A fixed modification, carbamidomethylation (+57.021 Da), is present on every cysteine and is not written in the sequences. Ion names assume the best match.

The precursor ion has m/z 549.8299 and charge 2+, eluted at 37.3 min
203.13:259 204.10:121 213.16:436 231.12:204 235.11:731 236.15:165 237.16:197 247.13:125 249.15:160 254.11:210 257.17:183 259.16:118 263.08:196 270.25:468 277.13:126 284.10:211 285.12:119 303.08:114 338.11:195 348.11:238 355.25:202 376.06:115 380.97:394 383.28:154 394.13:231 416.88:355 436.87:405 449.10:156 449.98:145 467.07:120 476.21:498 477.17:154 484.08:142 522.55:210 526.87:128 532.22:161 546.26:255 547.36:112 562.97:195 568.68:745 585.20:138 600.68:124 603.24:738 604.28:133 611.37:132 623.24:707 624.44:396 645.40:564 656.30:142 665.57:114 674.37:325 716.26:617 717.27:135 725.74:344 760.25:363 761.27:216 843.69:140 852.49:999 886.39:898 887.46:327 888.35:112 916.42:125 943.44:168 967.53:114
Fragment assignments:
- 213.16: b2
- 270.25: b3
- 348.11: y4
- 355.25: a4
- 383.28: b4
- 449.10: y5
- 546.26: y6
- 547.36: y6 iso1
- 585.20: y7-H2O
- 603.24: y7
- 604.28: y7 iso1
- 716.26: y8
- 717.27: y8 iso1
- 886.39: y10
- 887.46: y10 iso1
Suggested sequence: VIGLLGPTGSGK
Certainty: 99%
PTMs: none | Elemental formula: C49H87N13O15 | Theoretical neutral mass: 1097.6445 Da | Precursor mass error: +0.7 ppm | Matched intensity: 29% | Bonds covered: 7 of 11 | Protein's organism: Bacillus subtilis | Measured neutral mass: 1097.645 Da | Order not fixed by the main ion series: V1-I2, G9-K12

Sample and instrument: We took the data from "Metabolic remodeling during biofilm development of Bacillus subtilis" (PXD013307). Organism(s): Bacillus subtilis subsp. subtilis NCIB 3610 = ATCC 6051 = DSM 10. The sample: strain: NCIB 3610; material: pellicle biofilm cells; time: 28 h. Digest: trypsin. Fragmentation was done with HCD. Fragment tolerance: 0.5 m/z.